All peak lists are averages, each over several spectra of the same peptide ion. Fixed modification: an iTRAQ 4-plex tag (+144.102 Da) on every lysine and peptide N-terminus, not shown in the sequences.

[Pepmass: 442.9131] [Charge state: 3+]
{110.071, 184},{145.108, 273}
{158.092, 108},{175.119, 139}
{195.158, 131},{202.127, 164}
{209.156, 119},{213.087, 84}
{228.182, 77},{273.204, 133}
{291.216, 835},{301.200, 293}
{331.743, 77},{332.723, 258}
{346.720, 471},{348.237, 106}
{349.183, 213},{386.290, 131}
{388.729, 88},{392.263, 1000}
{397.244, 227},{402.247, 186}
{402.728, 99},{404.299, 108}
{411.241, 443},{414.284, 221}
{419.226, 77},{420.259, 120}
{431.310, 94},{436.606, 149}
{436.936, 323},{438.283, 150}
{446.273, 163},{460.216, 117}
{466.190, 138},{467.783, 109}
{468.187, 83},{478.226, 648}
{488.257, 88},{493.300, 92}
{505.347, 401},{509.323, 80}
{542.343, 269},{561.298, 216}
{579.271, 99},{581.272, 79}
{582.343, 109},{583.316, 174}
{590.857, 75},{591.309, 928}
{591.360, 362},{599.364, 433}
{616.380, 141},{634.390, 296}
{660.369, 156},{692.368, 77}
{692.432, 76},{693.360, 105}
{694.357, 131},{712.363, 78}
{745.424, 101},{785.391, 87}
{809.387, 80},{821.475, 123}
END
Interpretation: GVLQGHLESSR
Estimated probability: 0.99
Other candidates: none found
Mods: only the fixed ones
Labelled peaks: {"Imm-H": 110.071, "intact tag": 145.108, "y1-NH3+": 158.092, "y1+": 175.119, "a2+": 273.204, "b2+": 301.200, "y3+": 349.183, "a3+": 386.290, "b3+": 414.284, "y4-H2O+": 460.216, "y4+": 478.226, "b4+": 542.343, "b5-NH3+": 582.343, "y5+": 591.309, "b5+": 599.364, "y7+": 785.391}

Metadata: The origin of the sample is Plasmodium falciparum. The data were collected using HCD fragmentation.